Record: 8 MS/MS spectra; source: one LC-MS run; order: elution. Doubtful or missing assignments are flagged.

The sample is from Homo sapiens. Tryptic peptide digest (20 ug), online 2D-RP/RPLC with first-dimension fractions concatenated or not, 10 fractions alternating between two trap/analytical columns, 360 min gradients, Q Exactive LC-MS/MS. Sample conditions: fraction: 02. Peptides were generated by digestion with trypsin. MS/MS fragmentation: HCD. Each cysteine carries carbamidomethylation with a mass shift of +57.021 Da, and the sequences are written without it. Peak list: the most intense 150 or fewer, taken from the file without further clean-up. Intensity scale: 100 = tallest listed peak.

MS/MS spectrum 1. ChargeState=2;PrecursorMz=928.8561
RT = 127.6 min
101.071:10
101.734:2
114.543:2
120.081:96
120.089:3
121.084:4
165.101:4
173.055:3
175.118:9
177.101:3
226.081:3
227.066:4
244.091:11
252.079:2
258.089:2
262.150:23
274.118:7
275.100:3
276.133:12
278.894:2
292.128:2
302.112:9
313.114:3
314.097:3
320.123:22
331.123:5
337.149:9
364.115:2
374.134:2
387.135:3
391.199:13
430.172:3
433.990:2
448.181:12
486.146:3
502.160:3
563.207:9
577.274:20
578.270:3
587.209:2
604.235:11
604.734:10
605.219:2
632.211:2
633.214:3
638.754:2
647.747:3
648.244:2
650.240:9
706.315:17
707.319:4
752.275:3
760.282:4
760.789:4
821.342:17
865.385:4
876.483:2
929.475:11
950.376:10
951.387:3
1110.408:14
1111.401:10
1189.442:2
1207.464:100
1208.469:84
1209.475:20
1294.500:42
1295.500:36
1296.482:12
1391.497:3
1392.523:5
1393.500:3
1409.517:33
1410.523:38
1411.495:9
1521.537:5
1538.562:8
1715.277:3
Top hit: N[+0.9840]GFQDSPCEDEWESR
Conf.: 0.98
Fragment assignments: 1207.464 = y9 | 120.081 = imm. F | 1208.469 = y9 M+1 | 1294.500 = y10 | 1410.523 = y11 M+1 | 1295.500 = y10 M+1 | 1409.517 = y11 | 262.150 = y2 | 320.123 = b3 | 1209.475 = y9 M+2 | 577.274 = y4 | 706.315 = y5 | 821.342 = y6 | 1110.408 = y8 | 391.199 = y3 | 276.133 = internal-FQ | 448.181 = b4 | 604.235 = y9++ | 244.091 = internal-QD | 604.734 = y9++ M+1 | 950.376 = y7 | 101.071 = imm. Q | 302.112 = b3-H2O | 650.240 = b6 | 175.118 = y1 | 563.207 = b5 | 331.123 = internal-QDS | 760.789 = y12-NH3++ | 707.319 = y5 M+1 | 121.084 = imm. F M+1 | 760.282 = y12-H2O++ | 313.114 = internal-QDS-H2O | 173.055 = b2 | 387.135 = internal-PCE | 951.387 = y7 M+1 | 430.172 = b4-H2O | 1391.497 = y11-H2O | 502.160 = internal-PCED | 647.747 = y10++ | 633.214 = b6-NH3 | 258.089 = internal-PC | 638.754 = y10-H2O++ | 292.128 = a3 | 648.244 = y10++ M+1 | 1189.442 = y9-H2O

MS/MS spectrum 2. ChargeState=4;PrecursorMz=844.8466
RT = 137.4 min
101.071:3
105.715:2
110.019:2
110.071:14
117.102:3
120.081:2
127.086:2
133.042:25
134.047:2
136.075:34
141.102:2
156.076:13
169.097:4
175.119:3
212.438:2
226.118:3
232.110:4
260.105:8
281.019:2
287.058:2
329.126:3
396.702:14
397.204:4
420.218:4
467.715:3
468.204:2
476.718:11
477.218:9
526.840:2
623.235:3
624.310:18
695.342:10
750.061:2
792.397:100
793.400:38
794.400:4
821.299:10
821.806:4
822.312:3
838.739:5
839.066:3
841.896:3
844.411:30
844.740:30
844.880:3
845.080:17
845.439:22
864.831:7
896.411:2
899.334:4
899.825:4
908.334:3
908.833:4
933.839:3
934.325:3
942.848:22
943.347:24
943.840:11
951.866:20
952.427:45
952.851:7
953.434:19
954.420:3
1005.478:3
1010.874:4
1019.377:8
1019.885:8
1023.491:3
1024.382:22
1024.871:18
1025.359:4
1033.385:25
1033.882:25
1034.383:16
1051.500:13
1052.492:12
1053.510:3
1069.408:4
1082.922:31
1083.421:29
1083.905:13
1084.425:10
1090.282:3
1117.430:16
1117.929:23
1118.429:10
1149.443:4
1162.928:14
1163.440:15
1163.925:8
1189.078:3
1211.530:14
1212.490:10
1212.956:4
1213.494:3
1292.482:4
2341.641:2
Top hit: DRPCQNGGQCHDSESSSYVCVCPAGFTGSR at M+1
Conf.: 0.90
Fragment assignments: 792.397 = y8 | 952.427 = y9 | 793.400 = y8 M+1 | 136.075 = imm. Y | 1082.922 = b19++ | 1083.421 = b19++ M+1 | 1033.882 = b18++ M+1 | 1033.385 = b18++ | 133.042 = imm. C(cam) | 943.347 = b17-H2O++ M+1 | 942.848 = b17-H2O++ | 1024.382 = b18-H2O++ | 951.866 = b17++ | 953.434 = y9 M+1 | 624.310 = y6 | 1034.383 = b18++ M+2 | 1163.440 = b20++ M+1 | 110.071 = imm. H | 396.702 = y8++ | 1211.530 = y11 | 1162.928 = b20++ | 1051.500 = y10 | 943.840 = b17-H2O++ M+2 | 476.718 = y9++ | 695.342 = y7 | 1212.490 = b21++ | 821.299 = b14++ | 477.218 = y9++ M+1 | 260.105 = internal-VC | 864.831 = b15++ | 821.806 = b14++ M+1 | 232.110 = internal-VC-CO | 397.204 = y8++ M+1 | 908.833 = b16++ M+1 | 420.218 = y4 | 1292.482 = b22++ | 169.097 = internal-PA | 794.400 = y8 M+2 | 899.334 = b16-H2O++ | 329.126 = internal-CPA | 908.334 = b16++ | 101.071 = imm. Q | 175.119 = y1 | 226.118 = internal-PAG | 822.312 = b14++ M+2 | 467.715 = y9-H2O++ | 468.204 = y9-NH3++ | 120.081 = imm. F | 134.047 = imm. C(cam) M+1 | 141.102 = internal-PA-CO

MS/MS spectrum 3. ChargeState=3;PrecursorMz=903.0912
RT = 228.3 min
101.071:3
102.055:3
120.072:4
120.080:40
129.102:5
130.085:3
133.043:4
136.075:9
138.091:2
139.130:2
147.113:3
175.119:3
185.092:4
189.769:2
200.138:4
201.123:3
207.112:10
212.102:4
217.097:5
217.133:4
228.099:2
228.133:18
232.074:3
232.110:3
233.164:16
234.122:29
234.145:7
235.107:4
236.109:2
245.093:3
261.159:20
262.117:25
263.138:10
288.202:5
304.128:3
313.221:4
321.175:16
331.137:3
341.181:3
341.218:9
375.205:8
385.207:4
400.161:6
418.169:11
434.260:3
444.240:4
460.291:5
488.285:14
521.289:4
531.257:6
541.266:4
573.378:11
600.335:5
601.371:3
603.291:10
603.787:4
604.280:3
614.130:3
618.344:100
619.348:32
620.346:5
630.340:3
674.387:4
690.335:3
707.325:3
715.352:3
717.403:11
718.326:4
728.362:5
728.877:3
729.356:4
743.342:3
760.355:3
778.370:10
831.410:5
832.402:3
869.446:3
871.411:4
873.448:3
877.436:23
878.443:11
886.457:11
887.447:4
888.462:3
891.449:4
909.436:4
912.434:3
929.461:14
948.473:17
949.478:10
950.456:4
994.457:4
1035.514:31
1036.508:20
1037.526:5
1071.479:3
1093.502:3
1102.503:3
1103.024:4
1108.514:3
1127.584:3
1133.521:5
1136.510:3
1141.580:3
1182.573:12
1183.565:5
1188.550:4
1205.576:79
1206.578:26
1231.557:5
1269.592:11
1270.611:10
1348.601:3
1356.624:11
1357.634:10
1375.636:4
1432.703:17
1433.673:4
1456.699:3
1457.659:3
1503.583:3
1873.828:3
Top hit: NFSSISAALEDSQSSFSACVPSLSSK at M+1
Conf.: 0.90
Fragment assignments: 618.344 = y6 | 120.080 = imm. F | 619.348 = y6 M+1 | 1035.514 = y10 | 234.122 = a2 | 262.117 = b2 | 877.436 = y8 | 1036.508 = y10 M+1 | 948.473 = y9 | 321.175 = y3 | 1182.573 = y11 | 1356.624 = y13 | 878.443 = y8 M+1 | 418.169 = b4-H2O | 717.403 = y7 | 1269.592 = y12 | 949.478 = y9 M+1 | 207.112 = internal-FS-CO | 1357.634 = y13 M+1 | 778.370 = b8 | 234.145 = y2 | 531.257 = b5-H2O | 129.102 = y1-H2O | 217.097 = internal-FS-H2O | 600.335 = y6-H2O | 133.043 = imm. C(cam) | 385.207 = internal-AALE | 235.107 = internal-FS | 521.289 = y5 | 891.449 = b9 | 185.092 = internal-PS | 434.260 = y4 | 331.137 = b3-H2O | 707.325 = b7 | 760.355 = b8-H2O | 232.074 = internal-AC | 873.448 = b9-H2O | 101.071 = imm. Q | 201.123 = internal-SI | 102.055 = imm. E | 130.085 = y1-NH3 | 147.113 = y1 | 245.093 = b2-NH3

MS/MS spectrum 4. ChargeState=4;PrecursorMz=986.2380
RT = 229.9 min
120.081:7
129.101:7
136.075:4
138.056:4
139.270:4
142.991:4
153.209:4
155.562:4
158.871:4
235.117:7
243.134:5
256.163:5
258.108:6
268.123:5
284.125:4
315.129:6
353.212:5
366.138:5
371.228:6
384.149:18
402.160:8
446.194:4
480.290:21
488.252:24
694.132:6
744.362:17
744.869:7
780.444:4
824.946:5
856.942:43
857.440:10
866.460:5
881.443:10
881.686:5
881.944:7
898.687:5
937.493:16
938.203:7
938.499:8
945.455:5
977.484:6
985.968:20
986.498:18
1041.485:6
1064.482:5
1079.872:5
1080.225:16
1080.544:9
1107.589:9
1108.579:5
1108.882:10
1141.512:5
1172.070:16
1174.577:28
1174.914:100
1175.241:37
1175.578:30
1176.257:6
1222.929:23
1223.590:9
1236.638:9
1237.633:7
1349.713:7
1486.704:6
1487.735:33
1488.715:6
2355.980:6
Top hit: SSTGSPTSPLNAEKLESEEDVSQAFLEAVAEEKPHVK at M+1
Conf.: 0.55
Fragment assignments: 1174.914 = y32+++ M+1 | 1175.241 = y32+++ M+2 | 1175.578 = y32+++ M+3 | 1174.577 = y32+++ | 480.290 = y4 | 985.968 = precursor++++ | 937.493 = y8 | 1236.638 = y11 | 1107.589 = y10 | 402.160 = b5-H2O | 938.499 = y8 M+1 | 1349.713 = y12 | 120.081 = imm. F | 1237.633 = y11 M+1 | 129.101 = y1-H2O | 258.108 = b3-H2O | 315.129 = b4-H2O | 866.460 = y7

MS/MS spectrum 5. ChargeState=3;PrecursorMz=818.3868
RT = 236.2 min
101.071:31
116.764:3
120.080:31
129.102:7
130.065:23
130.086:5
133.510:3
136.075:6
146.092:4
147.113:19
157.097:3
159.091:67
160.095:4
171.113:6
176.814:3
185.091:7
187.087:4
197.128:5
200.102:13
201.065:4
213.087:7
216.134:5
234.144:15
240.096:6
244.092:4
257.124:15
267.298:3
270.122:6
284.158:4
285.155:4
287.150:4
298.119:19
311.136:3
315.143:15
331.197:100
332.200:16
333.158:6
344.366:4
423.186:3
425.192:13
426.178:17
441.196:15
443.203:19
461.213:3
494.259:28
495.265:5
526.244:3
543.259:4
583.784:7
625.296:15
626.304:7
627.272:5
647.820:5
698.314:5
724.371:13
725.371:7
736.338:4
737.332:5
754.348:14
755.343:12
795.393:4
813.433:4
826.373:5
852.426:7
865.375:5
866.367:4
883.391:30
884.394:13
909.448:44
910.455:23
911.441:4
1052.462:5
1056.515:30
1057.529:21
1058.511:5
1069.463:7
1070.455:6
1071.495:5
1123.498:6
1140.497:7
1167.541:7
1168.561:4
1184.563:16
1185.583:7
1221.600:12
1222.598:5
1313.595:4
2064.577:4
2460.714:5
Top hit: QWQPDVEWAQQFGGAVMYPSK at M+1
Conf.: 0.90
Fragment assignments: 331.197 = y3 | 159.091 = imm. W | 909.448 = y9 | 101.071 = a1 | 120.080 = imm. F | 1056.515 = y10 | 883.391 = b7 | 494.259 = y4 | 910.455 = y9 M+1 | 147.113 = y1 | 443.203 = b3 | 298.119 = b2-NH3 | 426.178 = b3-NH3 | 1184.563 = y11 | 332.200 = y3 M+1 | 441.196 = internal-PDVE | 257.124 = internal-QQ | 625.296 = y5 | 234.144 = y2 | 315.143 = b2 | 754.348 = b6 | 200.102 = internal-AQ | 884.394 = b7 M+1 | 724.371 = y6 | 425.192 = b3-H2O | 852.426 = y8 | 213.087 = internal-PD | 129.102 = y1-H2O | 583.784 = y11-H2O++ | 725.371 = y6 M+1 | 626.304 = y5 M+1 | 1140.497 = b9 | 185.091 = internal-PS | 1069.463 = b8 | 1167.541 = y11-NH3 | 171.113 = internal-AV | 136.075 = imm. Y | 130.086 = y1-NH3 | 495.265 = y4 M+1 | 627.272 = internal-PDVEW | 865.375 = b7-H2O | 647.820 = y12-H2O++ | 216.134 = y2-H2O | 698.314 = internal-PDVEWA | 285.155 = internal-GGAV | 160.095 = imm. W M+1 | 866.367 = b7-NH3 | 287.150 = a2 | 736.338 = b6-H2O | 461.213 = internal-QQFG | 157.097 = y3-H2O++

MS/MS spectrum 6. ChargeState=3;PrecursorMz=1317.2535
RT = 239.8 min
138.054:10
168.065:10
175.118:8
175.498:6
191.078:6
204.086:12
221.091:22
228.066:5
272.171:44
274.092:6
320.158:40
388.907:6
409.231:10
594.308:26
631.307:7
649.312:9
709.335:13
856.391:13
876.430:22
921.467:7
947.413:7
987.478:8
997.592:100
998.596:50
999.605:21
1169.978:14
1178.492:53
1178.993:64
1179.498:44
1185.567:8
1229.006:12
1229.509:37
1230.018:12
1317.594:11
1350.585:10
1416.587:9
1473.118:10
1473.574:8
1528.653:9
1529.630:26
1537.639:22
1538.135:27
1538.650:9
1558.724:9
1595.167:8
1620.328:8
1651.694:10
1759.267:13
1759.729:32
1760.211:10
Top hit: YGVLDTNIEN[+0.9840]MELTPLEQDDEDDDNTLFDANHPR
Conf.: 0.40
Competing matches: YGVLDTNIENMELTPLEQDDEDDDN[+0.9840]TLFDANHPR (confidence 0.30); YGVLDTNIENMELTPLEQDDEDDDNTLFDANHPR at M+1 (confidence 0.15)
Fragment assignments (top candidate): 1178.993 = y20++ M+1 | 1178.492 = y20++ | 1179.498 = y20++ M+2 | 272.171 = y2 | 320.158 = b3 | 1538.135 = y26++ M+1 | 1529.630 = y13 | 594.308 = y5 | 1537.639 = y26++ | 221.091 = b2 | 876.430 = b8 | 1169.978 = y20-NH3++ | 709.335 = y6 | 1759.267 = y30++ | 856.391 = y7 | 1229.006 = y21++ | 409.231 = y3 | 1473.118 = y25++ | 1528.653 = y26-H2O++ | 1538.650 = y26++ M+2 | 649.312 = b6 | 175.118 = y1 | 987.478 = b9-H2O | 631.307 = b6-H2O

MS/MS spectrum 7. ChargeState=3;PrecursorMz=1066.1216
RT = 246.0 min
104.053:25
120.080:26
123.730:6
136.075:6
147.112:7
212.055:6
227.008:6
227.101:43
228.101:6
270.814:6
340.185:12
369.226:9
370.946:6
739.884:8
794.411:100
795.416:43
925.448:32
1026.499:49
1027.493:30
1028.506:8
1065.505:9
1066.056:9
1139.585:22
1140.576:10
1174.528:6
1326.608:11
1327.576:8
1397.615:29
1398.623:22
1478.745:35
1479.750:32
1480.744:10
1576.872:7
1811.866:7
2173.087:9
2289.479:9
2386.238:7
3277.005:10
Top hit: GDMSDEDDENEFFDAPEIITMPENLGHK at M+1
Conf.: 0.90
Fragment assignments: 794.411 = y7 | 1026.499 = y9 | 795.416 = y7 M+1 | 227.101 = internal-PE | 1478.745 = y13 | 1479.750 = y13 M+1 | 925.448 = y8 | 1027.493 = y9 M+1 | 120.080 = imm. F | 104.053 = imm. M | 1139.585 = y10 | 340.185 = internal-PEI | 1480.744 = y13 M+2 | 739.884 = y13++ | 147.112 = y1 | 1811.866 = y16

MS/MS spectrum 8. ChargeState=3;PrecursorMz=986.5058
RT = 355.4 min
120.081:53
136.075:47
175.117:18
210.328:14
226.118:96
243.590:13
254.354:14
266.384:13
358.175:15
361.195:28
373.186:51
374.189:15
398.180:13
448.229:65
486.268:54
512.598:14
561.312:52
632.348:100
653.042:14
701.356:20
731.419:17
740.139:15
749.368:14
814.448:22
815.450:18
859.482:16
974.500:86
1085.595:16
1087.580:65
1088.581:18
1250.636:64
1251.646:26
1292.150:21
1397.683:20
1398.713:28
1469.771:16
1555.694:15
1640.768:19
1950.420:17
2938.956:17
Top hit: QFVPQFISQLQNEFYLDQVALSWR at M+1
Conf.: 0.90
Fragment assignments: 632.348 = y5 | 226.118 = internal-PQ | 974.500 = y8 | 1087.580 = y9 | 448.229 = y3 | 1250.636 = y10 | 486.268 = internal-PQFI | 120.081 = imm. F | 561.312 = y4 | 373.186 = internal-PQF | 136.075 = imm. Y | 361.195 = y2 | 1251.646 = y10 M+1 | 701.356 = internal-PQFISQ | 1088.581 = y9 M+1 | 175.117 = y1 | 731.419 = y6 | 859.482 = y7 | 358.175 = b3-NH3 | 374.189 = internal-PQF M+1